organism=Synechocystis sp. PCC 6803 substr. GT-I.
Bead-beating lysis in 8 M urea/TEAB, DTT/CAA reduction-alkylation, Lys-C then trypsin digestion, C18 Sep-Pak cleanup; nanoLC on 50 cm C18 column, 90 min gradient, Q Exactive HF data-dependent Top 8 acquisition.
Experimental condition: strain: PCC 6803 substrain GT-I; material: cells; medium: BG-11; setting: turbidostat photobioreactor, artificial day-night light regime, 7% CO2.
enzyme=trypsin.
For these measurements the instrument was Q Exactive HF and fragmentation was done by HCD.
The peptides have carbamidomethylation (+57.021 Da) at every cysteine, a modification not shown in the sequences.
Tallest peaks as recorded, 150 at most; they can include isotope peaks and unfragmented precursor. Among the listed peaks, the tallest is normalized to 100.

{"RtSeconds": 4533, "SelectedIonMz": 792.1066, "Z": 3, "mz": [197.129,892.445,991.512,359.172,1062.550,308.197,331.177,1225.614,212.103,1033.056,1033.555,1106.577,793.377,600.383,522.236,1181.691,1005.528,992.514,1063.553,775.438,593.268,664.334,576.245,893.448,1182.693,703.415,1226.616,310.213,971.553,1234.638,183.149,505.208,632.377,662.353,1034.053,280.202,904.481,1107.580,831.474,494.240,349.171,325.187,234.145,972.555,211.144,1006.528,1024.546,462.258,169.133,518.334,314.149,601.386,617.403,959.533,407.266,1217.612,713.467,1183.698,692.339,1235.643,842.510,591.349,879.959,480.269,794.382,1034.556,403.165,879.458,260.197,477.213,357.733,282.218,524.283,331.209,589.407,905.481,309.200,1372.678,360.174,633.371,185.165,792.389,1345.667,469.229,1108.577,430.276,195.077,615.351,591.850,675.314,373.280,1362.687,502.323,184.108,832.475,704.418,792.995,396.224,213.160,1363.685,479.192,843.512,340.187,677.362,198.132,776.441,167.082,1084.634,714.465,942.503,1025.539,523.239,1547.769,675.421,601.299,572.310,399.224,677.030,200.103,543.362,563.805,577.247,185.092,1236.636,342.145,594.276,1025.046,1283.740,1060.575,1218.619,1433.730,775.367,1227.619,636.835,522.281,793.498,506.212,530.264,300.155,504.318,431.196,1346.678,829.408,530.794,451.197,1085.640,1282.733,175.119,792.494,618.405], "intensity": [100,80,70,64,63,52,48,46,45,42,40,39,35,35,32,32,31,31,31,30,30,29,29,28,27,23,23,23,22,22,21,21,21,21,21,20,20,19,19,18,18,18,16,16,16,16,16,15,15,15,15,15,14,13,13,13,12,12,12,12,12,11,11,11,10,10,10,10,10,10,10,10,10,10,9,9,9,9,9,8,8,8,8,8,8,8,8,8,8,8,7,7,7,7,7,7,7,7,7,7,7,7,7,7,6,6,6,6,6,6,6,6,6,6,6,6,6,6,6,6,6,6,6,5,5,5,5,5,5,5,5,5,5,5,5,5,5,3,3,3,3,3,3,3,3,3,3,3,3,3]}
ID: [Delta:H(2)C(2)]-LGIPPLPLNAQQTTELCELLK
ID confidence: 90%
Also possible: none close
Modified residues: an acetaldehyde adduct on the N-terminus
Monoisotopic mass: 2373.2978 Da
Precursor mass error: +0.1 ppm
Intensity explained: 36%
Bonds covered: 17 of 20
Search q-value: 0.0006
From protein: Aconitate hydratase B (acnB, P74582)
Residues: 15-35
Organism: Synechocystis sp.
Neutral mass: 2373.298 Da
Annotation: y2+ = 260.197 | y3+ = 373.280 | y4+ = 502.323 | y5+ = 662.353 | y6+ = 775.438 | y7+ = 904.481 | y8+ = 1005.528 | y9+ = 1106.577 | y10+ = 1234.638 | y11+ = 1362.687 | y12+ = 1433.730 | y13+ = 1547.769 | y15++ = 879.458 | y18++ = 1033.056 | b2+ = 197.129 | b3+ = 310.213 | b4+ = 407.266 | b5+ = 504.318 | b6+ = 617.403 | y10-NH3+ = 1217.612 | y11-NH3+ = 1345.667 | y18-NH3++ = 1024.546 | a2+ = 169.133 | a3+ = 282.218 | a6+ = 589.407 | IPP internal = 308.197 | PLN internal = 325.187 | PLNA internal = 396.224 | ELC internal = 403.165 | PPLPL internal = 518.334 | PLNAQ internal = 524.283 | PPLPLN internal = 632.377 | b2+ 13C = 198.132 | IPP internal 13C = 309.200 | b6+ 13C = 618.405 | y6+ 13C = 776.441 | y15++ 13C = 879.959 | y7+ 13C = 905.481 | y8+ 13C = 1006.528 | y18-NH3++ 13C = 1025.046 | y18-NH3++ 13C2 = 1025.539 | y18++ 13C = 1033.555 | y18++ 13C2 = 1034.053 | y18++ 13C3 = 1034.556 | y9+ 13C = 1107.580 | y9+ 13C2 = 1108.577 | y10-NH3+ 13C = 1218.619 | y10+ 13C = 1235.643 | y10+ 13C2 = 1236.636 | y11-NH3+ 13C = 1346.678 | y11+ 13C = 1363.685